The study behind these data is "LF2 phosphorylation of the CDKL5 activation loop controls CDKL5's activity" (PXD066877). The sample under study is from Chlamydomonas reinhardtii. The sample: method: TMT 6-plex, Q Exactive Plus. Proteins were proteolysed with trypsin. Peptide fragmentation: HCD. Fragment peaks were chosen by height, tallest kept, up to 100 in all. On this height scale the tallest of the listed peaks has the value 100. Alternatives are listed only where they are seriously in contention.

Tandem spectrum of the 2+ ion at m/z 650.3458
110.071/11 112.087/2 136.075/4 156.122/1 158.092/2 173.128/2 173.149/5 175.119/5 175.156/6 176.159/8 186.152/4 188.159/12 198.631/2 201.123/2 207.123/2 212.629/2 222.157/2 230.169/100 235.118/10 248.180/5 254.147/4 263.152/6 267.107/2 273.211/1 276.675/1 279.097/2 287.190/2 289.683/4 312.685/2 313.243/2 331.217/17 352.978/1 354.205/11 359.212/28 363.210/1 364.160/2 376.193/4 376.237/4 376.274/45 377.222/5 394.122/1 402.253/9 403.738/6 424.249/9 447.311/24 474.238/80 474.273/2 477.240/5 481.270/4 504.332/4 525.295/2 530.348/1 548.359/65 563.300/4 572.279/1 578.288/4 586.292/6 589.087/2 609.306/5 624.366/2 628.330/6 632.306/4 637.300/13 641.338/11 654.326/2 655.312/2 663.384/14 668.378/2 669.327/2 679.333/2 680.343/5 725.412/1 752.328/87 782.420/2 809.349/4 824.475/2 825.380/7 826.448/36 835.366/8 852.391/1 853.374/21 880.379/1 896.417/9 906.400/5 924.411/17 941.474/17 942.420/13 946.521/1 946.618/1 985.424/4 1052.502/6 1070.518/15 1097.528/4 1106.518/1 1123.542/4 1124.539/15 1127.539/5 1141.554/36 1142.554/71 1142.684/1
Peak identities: Imm-Y 136.08 | tag ion 230.17 | DY internal 279.10 | a1+ 331.22 | b1+ 359.21 | y1+ 376.27 | DYD internal 394.12 | y2+ 447.31 | b2+ 474.24 | y3-H2O+ 530.35 | y3+ 548.36 | a3+ 609.31 | b3+ 637.30 | precursor-H2O++ 641.34 | y4+ 663.38 | b4+ 752.33 | a5+ 825.38 | y5+ 826.45 | b5-H2O+ 835.37 | b5+ 853.37 | a6+ 896.42 | b6-H2O+ 906.40 | b6+ 924.41 | y6+ 941.47
Candidate sequences:
  [TMT6plex]-EDYDTAK[TMT6plex] | high, 99%
Modified residues: a TMT 6/10/11-plex tag on the N-terminus and a TMT 6/10/11-plex tag on K7; Intensity explained: 60%; Neutral mass: 1298.677 Da; Order not fixed by the main ion series: none